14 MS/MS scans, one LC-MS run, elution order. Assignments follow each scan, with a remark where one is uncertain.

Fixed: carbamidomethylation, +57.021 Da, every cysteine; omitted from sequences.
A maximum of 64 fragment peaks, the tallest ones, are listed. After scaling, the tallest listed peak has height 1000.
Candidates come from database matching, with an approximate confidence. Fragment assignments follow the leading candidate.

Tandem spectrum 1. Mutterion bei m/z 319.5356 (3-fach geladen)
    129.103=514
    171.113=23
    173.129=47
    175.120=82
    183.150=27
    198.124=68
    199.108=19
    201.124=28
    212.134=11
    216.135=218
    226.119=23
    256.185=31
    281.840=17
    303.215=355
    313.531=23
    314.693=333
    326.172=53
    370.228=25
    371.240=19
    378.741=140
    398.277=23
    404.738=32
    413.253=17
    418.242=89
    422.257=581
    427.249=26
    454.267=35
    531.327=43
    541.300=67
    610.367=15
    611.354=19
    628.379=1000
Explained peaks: [(175.12, "y1 +R"), (303.22, "y2 +K"), (418.24, "y3 +D"), (531.33, "y4 +I"), (628.38, "y5 +P"), (314.69, "y5(2+)"), (378.74, "y6(2+) +K"), (422.26, "y7(2+) +S"), (281.84, "y7(3+)"), (201.12, "b2 +LS"), (610.37, "y5-18"), (611.35, "y5-17"), (370.23, "y6-17(2+)"), (413.25, "y7-18(2+)"), (173.13, "a2"), (313.53, "prec-18(3+)"), (198.12, "internal SK-18"), (216.14, "internal SK"), (326.17, "internal PID"), (454.27, "internal KPID")]
Potential peptides:
* LSKPIDKR, probability 99%

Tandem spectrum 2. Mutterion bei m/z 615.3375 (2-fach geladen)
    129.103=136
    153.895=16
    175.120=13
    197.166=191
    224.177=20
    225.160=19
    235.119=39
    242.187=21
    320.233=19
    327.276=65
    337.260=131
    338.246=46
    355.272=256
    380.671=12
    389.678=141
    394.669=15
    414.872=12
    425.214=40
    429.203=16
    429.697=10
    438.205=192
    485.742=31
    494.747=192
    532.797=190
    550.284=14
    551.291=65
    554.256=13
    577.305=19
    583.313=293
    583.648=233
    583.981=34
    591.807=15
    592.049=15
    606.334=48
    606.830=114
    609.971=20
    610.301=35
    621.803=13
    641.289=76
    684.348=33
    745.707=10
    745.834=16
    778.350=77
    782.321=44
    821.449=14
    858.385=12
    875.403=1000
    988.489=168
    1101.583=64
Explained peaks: [(175.12, "y1 +R"), (425.21, "y3 +YS"), (554.26, "y4 +E"), (641.29, "y5 +S"), (778.35, "y6 +H"), (389.68, "y6(2+)"), (875.40, "y7 +P"), (438.21, "y7(2+)"), (988.49, "y8 +L"), (494.75, "y8(2+)"), (1101.58, "y9 +L"), (551.29, "y9(2+)"), (242.19, "b2 +KL"), (355.27, "b3 +L"), (380.67, "y6-18(2+)"), (858.39, "y7-17"), (429.20, "y7-18(2+)"), (429.70, "y7-17(2+)"), (485.74, "y8-18(2+)"), (224.18, "b2-18"), (225.16, "b2-17"), (337.26, "b3-18"), (338.25, "b3-17"), (327.28, "a3"), (606.33, "prec-18(2+)"), (606.83, "prec-17(2+)"), (235.12, "internal PH")]
Potential peptides:
* KLLPHSEYSR, probability 99%

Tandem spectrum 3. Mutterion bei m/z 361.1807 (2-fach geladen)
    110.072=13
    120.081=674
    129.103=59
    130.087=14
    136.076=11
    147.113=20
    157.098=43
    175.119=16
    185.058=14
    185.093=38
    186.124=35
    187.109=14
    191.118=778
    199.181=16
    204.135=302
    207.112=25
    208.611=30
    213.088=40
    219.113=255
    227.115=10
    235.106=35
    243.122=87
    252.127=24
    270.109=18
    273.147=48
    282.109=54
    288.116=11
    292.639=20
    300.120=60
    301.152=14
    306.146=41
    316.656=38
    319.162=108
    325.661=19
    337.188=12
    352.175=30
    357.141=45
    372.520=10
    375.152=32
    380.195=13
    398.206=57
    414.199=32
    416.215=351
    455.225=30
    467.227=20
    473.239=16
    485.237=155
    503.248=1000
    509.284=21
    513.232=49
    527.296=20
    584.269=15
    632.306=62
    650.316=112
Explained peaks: [(147.11, "y1 +K"), (204.14, "y2 +G"), (319.16, "y3 +D"), (416.22, "y4 +P"), (208.61, "y4(2+)"), (503.25, "y5 +S"), (252.13, "y5(2+)"), (650.32, "y6 +F"), (325.66, "y6(2+)"), (219.11, "b2 +AF"), (306.15, "b3 +S"), (129.10, "y1-18"), (130.09, "y1-17"), (186.12, "y2-18"), (187.11, "y2-17"), (301.15, "y3-18"), (398.21, "y4-18"), (485.24, "y5-18"), (243.12, "y5-18(2+)"), (632.31, "y6-18"), (316.66, "y6-18(2+)"), (191.12, "a2"), (352.18, "prec-18(2+)"), (157.10, "internal SP-28"), (185.09, "internal SP"), (213.09, "internal PD"), (270.11, "internal PDG"), (282.11, "internal SPD-18"), (300.12, "internal SPD"), (357.14, "internal SPDG"), (120.08, "imm(F)")]
Potential peptides:
* AFSPDGK, probability 99%

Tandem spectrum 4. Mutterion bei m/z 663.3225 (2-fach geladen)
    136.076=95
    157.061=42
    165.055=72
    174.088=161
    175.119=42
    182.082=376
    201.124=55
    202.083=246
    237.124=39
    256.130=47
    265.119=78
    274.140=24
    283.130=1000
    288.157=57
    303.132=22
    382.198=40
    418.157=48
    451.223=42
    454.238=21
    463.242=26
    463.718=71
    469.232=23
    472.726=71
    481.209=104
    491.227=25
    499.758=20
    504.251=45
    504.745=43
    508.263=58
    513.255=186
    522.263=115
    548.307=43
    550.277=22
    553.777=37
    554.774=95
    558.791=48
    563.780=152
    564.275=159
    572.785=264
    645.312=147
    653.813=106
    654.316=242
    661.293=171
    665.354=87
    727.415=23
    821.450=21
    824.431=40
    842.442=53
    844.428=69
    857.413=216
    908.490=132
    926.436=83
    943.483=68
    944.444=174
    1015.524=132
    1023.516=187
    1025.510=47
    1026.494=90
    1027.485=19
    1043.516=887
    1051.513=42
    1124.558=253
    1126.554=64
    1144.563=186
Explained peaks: [(182.08, "y1 +Y"), (283.13, "y2 +T"), (382.20, "y3 +V"), (469.23, "y4 +S"), (665.35, "y6 +PV"), (821.45, "y7 +R"), (908.49, "y8 +S"), (1023.52, "y9 +D"), (1124.56, "y10 +T"), (202.08, "b2 +NS"), (303.13, "b3 +T"), (418.16, "b4 +D"), (661.29, "b6 +SR"), (857.41, "b8 +PV"), (944.44, "b9 +S"), (472.73, "b9(2+)"), (1043.52, "b10 +V"), (522.26, "b10(2+)"), (1144.56, "b11 +T"), (572.79, "b11(2+)"), (265.12, "y2-18"), (451.22, "y4-18"), (553.78, "y10-18(2+)"), (926.44, "b9-18"), (463.72, "b9-18(2+)"), (1025.51, "b10-18"), (1026.49, "b10-17"), (513.26, "b10-18(2+)"), (1126.55, "b11-18"), (563.78, "b11-18(2+)"), (564.28, "b11-17(2+)"), (174.09, "a2"), (1015.52, "a10"), (654.32, "prec-18(2+)"), (201.12, "internal VT"), (288.16, "internal SVT"), (136.08, "imm(Y)")]
Potential peptides:
* NSTDSRPVSVTY, probability 99%

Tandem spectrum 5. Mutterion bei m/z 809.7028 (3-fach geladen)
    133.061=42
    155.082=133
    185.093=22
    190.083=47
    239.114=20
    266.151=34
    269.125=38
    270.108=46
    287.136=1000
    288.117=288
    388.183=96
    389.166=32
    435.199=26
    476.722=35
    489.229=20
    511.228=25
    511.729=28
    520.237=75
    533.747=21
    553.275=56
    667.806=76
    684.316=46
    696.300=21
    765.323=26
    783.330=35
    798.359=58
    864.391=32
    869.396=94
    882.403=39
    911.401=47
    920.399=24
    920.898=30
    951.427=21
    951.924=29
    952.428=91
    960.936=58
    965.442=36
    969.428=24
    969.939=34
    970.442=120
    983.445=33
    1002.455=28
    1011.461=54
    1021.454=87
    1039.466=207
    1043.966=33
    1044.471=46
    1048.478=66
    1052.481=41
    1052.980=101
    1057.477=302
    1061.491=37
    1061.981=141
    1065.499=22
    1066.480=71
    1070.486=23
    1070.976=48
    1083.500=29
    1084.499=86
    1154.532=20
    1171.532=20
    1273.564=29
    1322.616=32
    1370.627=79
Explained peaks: [(133.06, "y1 +N"), (190.08, "y2 +G"), (287.14, "y3 +P"), (388.18, "y4 +T"), (489.23, "y5 +T"), (1273.56, "y14"), (1370.63, "y15 +P"), (239.11, "b2 +TH"), (553.28, "b5 +TNV"), (684.32, "b6 +M"), (798.36, "b7 +N"), (869.40, "b8 +A"), (435.20, "b8(2+)"), (970.44, "b9 +T"), (1057.48, "b10 +S"), (1154.53, "b11 +P"), (1322.62, "b13 +PA"), (920.40, "b19(2+)"), (969.94, "b20(2+) +V"), (1070.98, "b22(2+) +TT"), (269.13, "y3-18"), (270.11, "y3-17"), (952.43, "b9-18"), (476.72, "b9-18(2+)"), (1039.47, "b10-18"), (520.24, "b10-18(2+)"), (911.40, "b19-18(2+)"), (960.94, "b20-18(2+)"), (1011.46, "b21-18(2+)"), (1061.98, "b22-18(2+)"), (155.08, "internal PG"), (185.09, "internal SP"), (266.15, "internal PPA"), (920.90, "b19(2+)+i")]
Potential peptides:
* THTNVMNATSPPAGSN(deam)GNSVTTPGN, probability 85%
* THTNVMNATSPPAGSNGN(deam)SVTTPGN, probability 15%

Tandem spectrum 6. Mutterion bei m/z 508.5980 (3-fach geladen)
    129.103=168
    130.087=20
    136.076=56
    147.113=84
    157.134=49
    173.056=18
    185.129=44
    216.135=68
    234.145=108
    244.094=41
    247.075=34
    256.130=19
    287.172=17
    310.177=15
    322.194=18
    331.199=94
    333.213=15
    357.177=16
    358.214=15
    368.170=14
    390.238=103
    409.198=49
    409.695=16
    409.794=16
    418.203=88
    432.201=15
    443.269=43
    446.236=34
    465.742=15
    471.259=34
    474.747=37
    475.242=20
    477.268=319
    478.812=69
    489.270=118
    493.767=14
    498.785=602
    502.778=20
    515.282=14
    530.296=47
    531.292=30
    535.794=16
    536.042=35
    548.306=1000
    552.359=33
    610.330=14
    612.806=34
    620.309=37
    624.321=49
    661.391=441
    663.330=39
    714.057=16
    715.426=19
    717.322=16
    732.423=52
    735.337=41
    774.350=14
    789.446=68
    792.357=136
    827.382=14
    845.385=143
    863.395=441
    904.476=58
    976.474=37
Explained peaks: [(147.11, "y1 +K"), (234.15, "y2 +S"), (333.21, "y3 +V"), (390.24, "y4 +G"), (477.27, "y5 +S"), (548.31, "y6 +A"), (661.39, "y7 +I"), (331.20, "y7(2+)"), (732.42, "y8 +A"), (789.45, "y9 +G"), (904.48, "y10 +D"), (216.14, "b2 +SK"), (489.27, "b5 +SSV"), (620.31, "b6 +M"), (735.34, "b7 +D"), (368.17, "b7(2+)"), (792.36, "b8 +G"), (863.40, "b9 +A"), (432.20, "b9(2+)"), (976.47, "b10 +I"), (129.10, "y1-18"), (130.09, "y1-17"), (530.30, "y6-18"), (322.19, "y7-18(2+)"), (471.26, "b5-18"), (717.32, "b7-18"), (774.35, "b8-18"), (845.39, "b9-18"), (157.13, "internal AI-28"), (173.06, "internal DG"), (185.13, "internal AI"), (244.09, "internal DGA"), (247.08, "internal MD"), (357.18, "internal DGAI")]
Potential peptides:
* SKSSVMDGAIASGVSK, probability 99%

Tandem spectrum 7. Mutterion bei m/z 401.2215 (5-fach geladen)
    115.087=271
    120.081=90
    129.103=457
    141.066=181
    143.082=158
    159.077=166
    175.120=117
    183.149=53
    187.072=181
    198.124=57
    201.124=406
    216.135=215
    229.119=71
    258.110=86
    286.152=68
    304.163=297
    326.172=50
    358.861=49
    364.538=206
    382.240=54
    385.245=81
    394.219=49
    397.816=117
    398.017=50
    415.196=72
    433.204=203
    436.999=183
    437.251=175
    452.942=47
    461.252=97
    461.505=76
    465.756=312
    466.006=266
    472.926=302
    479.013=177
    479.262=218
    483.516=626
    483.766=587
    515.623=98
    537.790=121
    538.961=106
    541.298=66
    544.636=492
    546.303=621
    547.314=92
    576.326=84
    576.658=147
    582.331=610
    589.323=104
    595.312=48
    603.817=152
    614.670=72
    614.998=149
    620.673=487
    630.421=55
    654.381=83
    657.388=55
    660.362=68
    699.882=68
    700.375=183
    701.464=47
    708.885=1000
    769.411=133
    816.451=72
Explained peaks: [(546.30, "y9(2+)"), (364.54, "y9(3+)"), (603.82, "y10(2+) +D"), (660.36, "y11(2+) +I"), (708.89, "y12(2+) +P"), (472.93, "y12(3+)"), (515.62, "y13(3+) +K"), (816.45, "y14(2+) +S"), (544.64, "y14(3+)"), (582.33, "y15(3+) +L"), (620.67, "y16(3+) +D"), (143.08, "b2 +AA"), (258.11, "b3 +D"), (537.79, "y9-17(2+)"), (595.31, "y10-17(2+)"), (699.88, "y12-18(2+)"), (700.38, "y12-17(2+)"), (589.32, "b11-18(2+)"), (115.09, "a2"), (397.82, "prec-17(5+)"), (398.02, "prec-17(5+)+i")]
Potential peptides:
* AADLSKPIDKRIYKGTQ(deam)P, probability 90%

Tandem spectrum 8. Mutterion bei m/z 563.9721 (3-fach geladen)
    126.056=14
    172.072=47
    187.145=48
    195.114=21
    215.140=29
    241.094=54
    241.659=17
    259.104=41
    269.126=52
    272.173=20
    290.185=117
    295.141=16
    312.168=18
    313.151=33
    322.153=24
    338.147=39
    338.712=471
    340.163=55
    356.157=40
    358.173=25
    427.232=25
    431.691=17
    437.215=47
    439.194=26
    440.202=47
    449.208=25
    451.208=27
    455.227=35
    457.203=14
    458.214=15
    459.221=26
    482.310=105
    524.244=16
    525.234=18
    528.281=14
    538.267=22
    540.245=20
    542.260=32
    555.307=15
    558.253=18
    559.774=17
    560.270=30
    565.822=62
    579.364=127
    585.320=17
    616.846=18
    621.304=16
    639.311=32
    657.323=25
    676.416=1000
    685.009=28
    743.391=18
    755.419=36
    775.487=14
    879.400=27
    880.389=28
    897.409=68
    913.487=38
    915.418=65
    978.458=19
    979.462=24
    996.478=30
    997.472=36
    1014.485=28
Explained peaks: [(272.17, "y2 +PR"), (482.31, "y4 +PL"), (241.66, "y4(2+)"), (579.36, "y5 +P"), (290.19, "y5(2+)"), (676.42, "y6 +P"), (338.71, "y6(2+)"), (775.49, "y7 +V"), (565.82, "y11(2+)"), (172.07, "b2 +GN"), (259.10, "b3 +S"), (358.17, "b4 +V"), (459.22, "b5 +T"), (560.27, "b6 +T"), (657.32, "b7 +P"), (915.42, "b10 +GNS"), (1014.49, "b11 +V"), (241.09, "b3-18"), (340.16, "b4-18"), (542.26, "b6-18"), (639.31, "b7-18"), (897.41, "b10-18"), (996.48, "b11-18"), (195.11, "internal PP"), (269.13, "internal PGN"), (356.16, "internal PGNS"), (455.23, "internal PGNSV"), (997.47, "b11-18+i")]
Potential peptides:
* GNSVTTPGNSVPPPLPR, probability 99%

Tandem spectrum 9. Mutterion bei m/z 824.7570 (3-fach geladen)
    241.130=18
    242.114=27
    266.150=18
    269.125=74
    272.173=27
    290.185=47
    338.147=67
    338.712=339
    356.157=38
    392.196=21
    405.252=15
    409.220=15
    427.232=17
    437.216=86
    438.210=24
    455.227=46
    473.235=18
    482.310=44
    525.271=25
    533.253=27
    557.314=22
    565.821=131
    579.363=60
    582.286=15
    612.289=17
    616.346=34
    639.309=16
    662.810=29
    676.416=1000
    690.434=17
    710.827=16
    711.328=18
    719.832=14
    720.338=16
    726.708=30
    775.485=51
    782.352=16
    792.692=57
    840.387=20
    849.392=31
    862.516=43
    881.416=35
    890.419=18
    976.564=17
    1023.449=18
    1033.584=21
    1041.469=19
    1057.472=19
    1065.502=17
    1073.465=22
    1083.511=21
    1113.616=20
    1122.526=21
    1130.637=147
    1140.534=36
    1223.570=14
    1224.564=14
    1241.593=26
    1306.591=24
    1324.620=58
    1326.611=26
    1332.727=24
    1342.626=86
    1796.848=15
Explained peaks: [(272.17, "y2 +PR"), (482.31, "y4 +PL"), (579.36, "y5 +P"), (290.19, "y5(2+)"), (676.42, "y6 +P"), (338.71, "y6(2+)"), (775.49, "y7 +V"), (862.52, "y8 +S"), (976.56, "y9 +N"), (1033.58, "y10 +G"), (1130.64, "y11 +P"), (565.82, "y11(2+)"), (616.35, "y12(2+) +T"), (1332.73, "y13 +T"), (525.27, "b6"), (582.29, "b7 +G"), (840.39, "b10 +SNG"), (1041.47, "b12 +NS"), (1140.53, "b13 +V"), (1342.63, "b15 +TT"), (1796.85, "b20"), (1113.62, "y11-17"), (557.31, "y11-17(2+)"), (242.11, "b3-18"), (1023.45, "b12-18"), (1122.53, "b13-18"), (1223.57, "b14-18"), (1224.56, "b14-17"), (1324.62, "b15-18"), (266.15, "internal PPA"), (269.13, "internal PGN"), (356.16, "internal PGNS"), (405.25, "internal PPPL"), (455.23, "internal PGNSV")]
Potential peptides:
* ATSPPAGSNGNSVTTPGNSVPPPLPR, probability 99%

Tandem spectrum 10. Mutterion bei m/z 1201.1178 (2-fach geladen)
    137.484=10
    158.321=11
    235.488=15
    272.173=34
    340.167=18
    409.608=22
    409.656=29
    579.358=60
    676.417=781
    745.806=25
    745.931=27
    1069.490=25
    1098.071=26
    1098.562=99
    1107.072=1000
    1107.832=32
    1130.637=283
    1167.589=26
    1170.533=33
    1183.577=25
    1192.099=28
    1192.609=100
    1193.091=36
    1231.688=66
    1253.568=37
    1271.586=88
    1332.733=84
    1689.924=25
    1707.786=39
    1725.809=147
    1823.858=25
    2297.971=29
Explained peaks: [(272.17, "y2 +PR"), (579.36, "y5 +PPL"), (676.42, "y6 +P"), (1130.64, "y11"), (1231.69, "y12 +T"), (1332.73, "y13 +T"), (1107.07, "y23(2+)"), (1069.49, "b12"), (1170.53, "b13 +T"), (1271.59, "b14 +T"), (1725.81, "b19"), (1098.07, "y23-18(2+)"), (1098.56, "y23-17(2+)"), (1253.57, "b14-18"), (1707.79, "b19-18"), (1192.10, "prec-18(2+)"), (1192.61, "prec-17(2+)")]
Potential peptides:
* TSPPAGSNGNSVTTPGNSVPPPLPR, probability 90%

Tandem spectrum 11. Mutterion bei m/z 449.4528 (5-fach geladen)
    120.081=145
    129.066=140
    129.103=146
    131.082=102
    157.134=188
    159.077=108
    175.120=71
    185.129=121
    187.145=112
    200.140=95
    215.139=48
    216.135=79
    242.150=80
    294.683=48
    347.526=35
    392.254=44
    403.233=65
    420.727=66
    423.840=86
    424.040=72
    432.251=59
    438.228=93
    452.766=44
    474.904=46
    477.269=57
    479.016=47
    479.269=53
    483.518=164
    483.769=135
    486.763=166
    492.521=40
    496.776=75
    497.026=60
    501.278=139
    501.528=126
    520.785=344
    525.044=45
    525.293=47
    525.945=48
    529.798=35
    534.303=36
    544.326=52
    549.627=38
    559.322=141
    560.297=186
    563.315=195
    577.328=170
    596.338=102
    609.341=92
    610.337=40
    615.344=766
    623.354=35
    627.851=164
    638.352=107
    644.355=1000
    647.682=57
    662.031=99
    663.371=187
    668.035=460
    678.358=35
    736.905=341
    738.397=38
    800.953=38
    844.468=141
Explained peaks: [(175.12, "y1 +R"), (294.68, "y4(2+) +RKE"), (420.73, "y6(2+) +HD"), (477.27, "y7(2+) +L"), (520.79, "y8(2+) +S"), (347.53, "y8(3+)"), (577.33, "y9(2+) +L"), (627.85, "y10(2+) +T"), (663.37, "y11(2+) +A"), (736.91, "y12(2+) +F"), (800.95, "y13(2+) +K"), (534.30, "y13(3+)"), (844.47, "y14(2+) +S"), (563.32, "y14(3+)"), (596.34, "y15(3+) +V"), (615.34, "y16(3+) +G"), (644.36, "y17(3+) +S"), (668.04, "y18(3+) +A"), (423.84, "y19(5+) +I"), (129.07, "b2 +GA"), (242.15, "b3 +I"), (486.76, "b11-17(2+)"), (131.08, "internal AS-28"), (157.13, "internal AI-28"), (159.08, "internal AS"), (185.13, "internal AI"), (187.15, "internal TL-28"), (215.14, "internal TL"), (216.14, "internal SK"), (120.08, "imm(F)"), (424.04, "y19(5+)+i")]
Potential peptides:
* GAIASGVSKFATLSLHDRKER, probability 99%

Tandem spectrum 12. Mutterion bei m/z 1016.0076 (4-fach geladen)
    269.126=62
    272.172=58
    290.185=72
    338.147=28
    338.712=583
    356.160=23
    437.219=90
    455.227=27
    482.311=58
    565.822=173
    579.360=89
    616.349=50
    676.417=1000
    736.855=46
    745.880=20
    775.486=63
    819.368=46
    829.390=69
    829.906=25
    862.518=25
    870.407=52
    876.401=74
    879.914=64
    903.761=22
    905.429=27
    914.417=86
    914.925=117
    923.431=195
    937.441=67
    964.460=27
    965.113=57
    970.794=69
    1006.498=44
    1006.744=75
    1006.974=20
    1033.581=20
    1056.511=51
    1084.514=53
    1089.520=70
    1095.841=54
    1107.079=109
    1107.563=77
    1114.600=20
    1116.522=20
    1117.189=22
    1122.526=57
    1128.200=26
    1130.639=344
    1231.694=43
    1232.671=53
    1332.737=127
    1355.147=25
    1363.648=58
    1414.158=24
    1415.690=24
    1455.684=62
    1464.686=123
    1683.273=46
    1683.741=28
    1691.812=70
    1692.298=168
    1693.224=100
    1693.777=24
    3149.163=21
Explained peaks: [(272.17, "y2 +PR"), (482.31, "y4 +PL"), (579.36, "y5 +P"), (290.19, "y5(2+)"), (676.42, "y6 +P"), (338.71, "y6(2+)"), (775.49, "y7 +V"), (862.52, "y8 +S"), (1033.58, "y10 +GN"), (1130.64, "y11 +P"), (565.82, "y11(2+)"), (1231.69, "y12 +T"), (616.35, "y12(2+)"), (1332.74, "y13 +T"), (1107.08, "y23(2+)"), (1415.69, "b28(2+)"), (269.13, "internal PGN"), (356.16, "internal PGNS"), (455.23, "internal PGNSV")]
Potential peptides:
* (pyro)-QPLSRARTHTNVMNATSPPAGSNGNSVTTPGNSVPPPLPR, probability 90%

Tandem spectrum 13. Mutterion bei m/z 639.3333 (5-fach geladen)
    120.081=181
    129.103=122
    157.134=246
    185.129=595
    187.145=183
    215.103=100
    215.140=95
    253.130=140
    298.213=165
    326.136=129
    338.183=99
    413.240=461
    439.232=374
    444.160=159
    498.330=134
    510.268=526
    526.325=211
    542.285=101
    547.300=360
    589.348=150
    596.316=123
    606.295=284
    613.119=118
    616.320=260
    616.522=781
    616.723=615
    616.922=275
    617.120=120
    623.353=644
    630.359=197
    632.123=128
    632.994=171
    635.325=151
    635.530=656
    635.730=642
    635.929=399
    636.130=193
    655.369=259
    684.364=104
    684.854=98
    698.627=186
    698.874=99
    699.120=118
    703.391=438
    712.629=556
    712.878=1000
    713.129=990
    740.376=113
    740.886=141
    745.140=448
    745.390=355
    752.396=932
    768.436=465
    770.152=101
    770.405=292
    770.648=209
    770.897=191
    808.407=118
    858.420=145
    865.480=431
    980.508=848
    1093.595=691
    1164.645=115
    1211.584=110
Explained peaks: [(338.18, "y2 +YR"), (439.23, "y3 +T"), (510.27, "y4 +A"), (623.35, "y5 +I"), (752.40, "y6 +E"), (865.48, "y7 +I"), (980.51, "y8 +D"), (1093.60, "y9 +L"), (547.30, "y9(2+)"), (635.93, "prec-17(5+)"), (413.24, "internal ALDI"), (636.13, "prec-17(5+)+i")]
Potential peptides:
* MARHLREYQELLNVKM(ox)ALDIEIATYR, probability 60%
* M(ox)ARHLREYQELLNVKMALDIEIATYR, probability 30%

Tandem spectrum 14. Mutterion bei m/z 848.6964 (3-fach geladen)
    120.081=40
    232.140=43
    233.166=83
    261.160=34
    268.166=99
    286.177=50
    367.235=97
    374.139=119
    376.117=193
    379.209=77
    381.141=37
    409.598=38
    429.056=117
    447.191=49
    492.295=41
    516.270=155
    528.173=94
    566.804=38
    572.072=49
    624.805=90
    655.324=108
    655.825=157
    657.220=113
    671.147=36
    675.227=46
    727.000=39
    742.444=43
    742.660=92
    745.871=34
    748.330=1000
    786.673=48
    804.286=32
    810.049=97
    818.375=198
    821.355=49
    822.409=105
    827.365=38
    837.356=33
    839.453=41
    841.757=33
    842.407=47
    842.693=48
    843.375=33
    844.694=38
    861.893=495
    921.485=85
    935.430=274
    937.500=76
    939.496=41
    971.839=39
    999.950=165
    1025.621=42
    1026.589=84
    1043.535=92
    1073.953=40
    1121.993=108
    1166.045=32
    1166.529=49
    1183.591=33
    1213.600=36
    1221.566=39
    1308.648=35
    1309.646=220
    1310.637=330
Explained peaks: [(232.14, "y2 +GR"), (379.21, "y3 +F"), (516.27, "y4 +H"), (742.44, "y6 +LL"), (566.80, "y9(2+) +FQD"), (818.38, "y14(2+)"), (861.89, "y15(2+) +S"), (935.43, "y16(2+) +F"), (999.95, "y17(2+) +E"), (1121.99, "y19(2+) +PM(ox)"), (748.33, "y19(3+)"), (786.67, "y20(3+) +D"), (675.23, "b6"), (839.45, "y7-18"), (381.14, "b4-18"), (528.17, "b5-18"), (657.22, "b6-18"), (804.29, "b7-18"), (827.37, "prec-64(3+)"), (842.69, "prec-18(3+)"), (374.14, "internal PM(ox)E"), (120.08, "imm(F)")]
Potential peptides:
* EGDPM(ox)EFSGSDEDFQDLLHFGR, probability 90%

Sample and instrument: The biological material was derived from Homo sapiens. Fragmented by HCD.